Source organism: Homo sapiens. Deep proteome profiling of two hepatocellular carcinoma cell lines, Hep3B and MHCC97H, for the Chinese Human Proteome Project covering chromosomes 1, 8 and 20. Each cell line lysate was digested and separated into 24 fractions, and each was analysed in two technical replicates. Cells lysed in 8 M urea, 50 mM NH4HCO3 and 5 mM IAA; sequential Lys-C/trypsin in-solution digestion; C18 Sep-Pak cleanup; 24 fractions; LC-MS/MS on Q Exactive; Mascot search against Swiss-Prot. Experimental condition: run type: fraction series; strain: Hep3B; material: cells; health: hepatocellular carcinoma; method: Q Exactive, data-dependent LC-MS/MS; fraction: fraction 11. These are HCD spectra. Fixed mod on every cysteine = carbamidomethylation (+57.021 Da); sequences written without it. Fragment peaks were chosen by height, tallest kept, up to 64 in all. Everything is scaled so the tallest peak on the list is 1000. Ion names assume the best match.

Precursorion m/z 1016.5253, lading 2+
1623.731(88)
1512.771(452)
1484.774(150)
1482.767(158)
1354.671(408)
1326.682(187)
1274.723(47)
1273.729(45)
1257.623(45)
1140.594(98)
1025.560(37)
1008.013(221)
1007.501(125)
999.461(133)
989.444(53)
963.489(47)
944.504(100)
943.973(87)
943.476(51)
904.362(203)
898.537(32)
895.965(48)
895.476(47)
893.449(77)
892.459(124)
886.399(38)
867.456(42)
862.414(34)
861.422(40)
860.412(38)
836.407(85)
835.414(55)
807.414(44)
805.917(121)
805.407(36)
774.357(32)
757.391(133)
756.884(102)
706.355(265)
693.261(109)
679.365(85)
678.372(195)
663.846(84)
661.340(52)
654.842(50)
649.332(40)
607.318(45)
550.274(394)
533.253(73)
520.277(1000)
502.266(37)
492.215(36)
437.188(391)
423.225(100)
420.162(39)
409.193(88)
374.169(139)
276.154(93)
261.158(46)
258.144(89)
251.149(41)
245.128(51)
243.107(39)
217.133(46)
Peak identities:
| m/z | ion |
|---|---|
| 217.133 | internal-PF-CO |
| 243.107 | b(2) |
| 245.128 | internal-PF |
| 251.149 | internal-HI |
| 258.144 | y(2)-H2O |
| 276.154 | y(2) |
| 374.169 | internal-PFE |
| 409.193 | a(4) |
| 420.162 | b(4)-NH3 |
| 423.225 | y(3) |
| 437.188 | b(4) |
| 502.266 | y(4)-H2O |
| 520.277 | y(4) |
| 533.253 | b(5)-NH3 |
| 550.274 | b(5) |
| 649.332 | internal-PHIDSV |
| 654.842 | b(12)-H2O++ |
| 661.340 | b(6)-NH3 |
| 663.846 | b(12)++ |
| 678.372 | b(6) |
| 706.355 | y(5) |
| 756.884 | b(13)++ |
| 757.391 | b(13)++ isotope |
| 805.407 | b(14)++ |
| 892.459 | y(7) |
| 895.476 | y(15)++ |
| 943.476 | b(16)++ |
| 943.973 | b(16)++ isotope |
| 1007.501 | y(8) |
| 1008.013 | parent-NH3++ |
| 1025.560 | b(9) |
| 1140.594 | b(10) |
| 1257.623 | y(10) |
| 1326.682 | b(12) |
| 1354.671 | y(11) |
| 1482.767 | y(12) |
| 1484.774 | a(13) |
| 1512.771 | b(13) |
Leading candidate: NQGHIKPHIDSVWPFEK, probability 99%
Mods: none | Molecular formula: C94H138N26O25 | Error: +1.7 ppm | Taxon: Homo sapiens | Neutral mass: 2031.036 Da | Order not fixed by the main ion series: N1-Q2, G3-H4, H8-I9, S11-V12